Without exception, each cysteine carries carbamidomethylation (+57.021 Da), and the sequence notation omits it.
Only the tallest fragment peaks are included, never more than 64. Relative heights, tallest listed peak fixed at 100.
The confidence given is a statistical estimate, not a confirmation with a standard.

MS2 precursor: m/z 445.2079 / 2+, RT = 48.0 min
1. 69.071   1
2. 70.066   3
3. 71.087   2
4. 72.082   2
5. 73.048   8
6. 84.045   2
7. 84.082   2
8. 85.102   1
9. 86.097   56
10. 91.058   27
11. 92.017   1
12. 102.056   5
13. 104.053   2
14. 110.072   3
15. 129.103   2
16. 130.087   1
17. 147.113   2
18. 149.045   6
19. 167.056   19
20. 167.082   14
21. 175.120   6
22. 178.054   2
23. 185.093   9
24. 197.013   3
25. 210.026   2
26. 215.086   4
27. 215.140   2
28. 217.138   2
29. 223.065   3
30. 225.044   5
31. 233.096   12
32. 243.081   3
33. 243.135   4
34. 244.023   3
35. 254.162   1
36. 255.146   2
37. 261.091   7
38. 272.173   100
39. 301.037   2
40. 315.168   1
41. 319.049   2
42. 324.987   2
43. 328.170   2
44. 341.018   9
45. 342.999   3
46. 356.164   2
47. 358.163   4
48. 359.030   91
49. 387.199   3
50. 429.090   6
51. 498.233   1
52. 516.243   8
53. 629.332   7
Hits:
- EMIEDPR, confident, 99%
PTMs: none
Formula: C36H60N10O14S
Calculated mass: 888.4011 Da
Mass error: +0.1 ppm
Backbone bonds with an ion: 5 of 6
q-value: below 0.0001
Precursor neutral mass: 888.401 Da
Residues whose order the peaks leave open: E1-M2
What each peak is:
1. 69.071   1 <n/a>
2. 70.066   3 <imm(P)>
3. 71.087   2 <n/a>
4. 72.082   2 <n/a>
5. 73.048   8 <n/a>
6. 84.045   2 <imm(E-18)>
7. 84.082   2 <n/a>
8. 85.102   1 <n/a>
9. 86.097   56 <imm(L/I)>
10. 91.058   27 <n/a>
11. 92.017   1 <n/a>
12. 102.056   5 <a1>
13. 104.053   2 <imm(M)>
14. 110.072   3 <n/a>
15. 129.103   2 <n/a>
16. 130.087   1 <n/a>
17. 147.113   2 <n/a>
18. 149.045   6 <n/a>
19. 167.056   19 <n/a>
20. 167.082   14 <n/a>
21. 175.120   6 <y1>
22. 178.054   2 <n/a>
23. 185.093   9 <n/a>
24. 197.013   3 <n/a>
25. 210.026   2 <n/a>
26. 215.086   4 <n/a>
27. 215.140   2 <int(IE-28)>
28. 217.138   2 <n/a>
29. 223.065   3 <n/a>
30. 225.044   5 <n/a>
31. 233.096   12 <a2>
32. 243.081   3 <b2-18>
33. 243.135   4 <int(IE)>
34. 244.023   3 <n/a>
35. 254.162   1 <y2-18>
36. 255.146   2 <y2-17>
37. 261.091   7 <b2>
38. 272.173   100 <y2>
39. 301.037   2 <n/a>
40. 315.168   1 <y5^2>
41. 319.049   2 <n/a>
42. 324.987   2 <n/a>
43. 328.170   2 <n/a>
44. 341.018   9 <n/a>
45. 342.999   3 <n/a>
46. 356.164   2 <b3-18>
47. 358.163   4 <int(IED)>
48. 359.030   91 <n/a>
49. 387.199   3 <y3>
50. 429.090   6 <n/a>
51. 498.233   1 <y4-18>
52. 516.243   8 <y4>
53. 629.332   7 <y5>

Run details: Peptides were produced with trypsin as the protease. Instrument = Q Exactive.